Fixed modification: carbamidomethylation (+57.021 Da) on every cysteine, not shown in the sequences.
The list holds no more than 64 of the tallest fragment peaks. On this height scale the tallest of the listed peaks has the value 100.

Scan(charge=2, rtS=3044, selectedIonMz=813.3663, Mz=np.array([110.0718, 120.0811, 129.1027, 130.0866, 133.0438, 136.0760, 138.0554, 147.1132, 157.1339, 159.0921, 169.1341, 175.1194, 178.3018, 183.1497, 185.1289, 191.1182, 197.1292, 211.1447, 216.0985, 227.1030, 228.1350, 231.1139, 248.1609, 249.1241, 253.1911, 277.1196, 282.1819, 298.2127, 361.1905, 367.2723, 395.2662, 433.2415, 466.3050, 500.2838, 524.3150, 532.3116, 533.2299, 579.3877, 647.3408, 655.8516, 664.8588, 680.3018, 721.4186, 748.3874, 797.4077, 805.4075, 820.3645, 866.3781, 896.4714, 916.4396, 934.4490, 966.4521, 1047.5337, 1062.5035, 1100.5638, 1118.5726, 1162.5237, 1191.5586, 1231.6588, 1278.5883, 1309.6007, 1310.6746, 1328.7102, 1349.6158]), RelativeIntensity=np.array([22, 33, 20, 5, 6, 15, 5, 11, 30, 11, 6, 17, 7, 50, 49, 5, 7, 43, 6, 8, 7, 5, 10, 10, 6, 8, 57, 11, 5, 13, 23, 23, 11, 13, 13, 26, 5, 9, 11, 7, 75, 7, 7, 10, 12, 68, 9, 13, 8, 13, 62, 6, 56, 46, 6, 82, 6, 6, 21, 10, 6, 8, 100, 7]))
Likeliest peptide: EFASEPVWFGDADR, probability 0.90
Monoisotopic mass: 1624.7158 Da
Precursor mass error: +1.4 ppm
Intensity explained: 14%
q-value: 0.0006
Precursor neutral mass: 1624.718 Da
Peak identities:
* 1062.5035 = y9
* 120.0811 = Imm-F
* 175.1194 = y1
* 866.3781 = y7
* 159.0921 = Imm-W
* 1278.5883 = y11
* 249.1241 = a2
* 277.1196 = b2
* 680.3018 = y6
* 1349.6158 = y12
* 1191.5586 = y10
* 533.2299 = y5
Likely also present: ALIPLALEGTDVGQTK [z=2] - y1 147.1132, b2 185.1289, y2 248.1609, b3 298.2127, b4 395.2662, y4 433.2415, y5 532.3116, b6 579.3877, y6 647.3408, y7 748.3874, y8 805.4075, y9 934.4490, y10 1047.5337, y11 1118.5726, y12 1231.6588, y13 1328.7102

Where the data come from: The protease here was trypsin. Spectra from Orbitrap Fusion Lumos, fragmentation method HCD.